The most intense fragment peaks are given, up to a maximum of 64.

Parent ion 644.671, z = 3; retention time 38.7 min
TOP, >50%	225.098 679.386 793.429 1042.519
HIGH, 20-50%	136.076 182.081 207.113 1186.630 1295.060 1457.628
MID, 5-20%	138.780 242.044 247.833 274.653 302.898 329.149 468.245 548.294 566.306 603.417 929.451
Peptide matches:
1. SHNKVLNPPGGKSSISFY (fairly high, 90%)
Molecular formula: C87H134N24O26
Bonds covered: 7 of 17
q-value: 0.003
Observed mass: 1930.991 Da
Ion assignments: Imm-Y (136.076); y1 (182.081); b2 (225.098); b5-18^2+ (274.653); y2 (329.149); b5-18 (548.294); b5 (566.306); b6 (679.386); b7 (793.429); y10 (1042.519)

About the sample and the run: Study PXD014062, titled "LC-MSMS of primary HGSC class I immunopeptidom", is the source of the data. The sample was taken from Homo sapiens. Prep note: protease digestion skipped. The measurements were made on Q Exactive HF.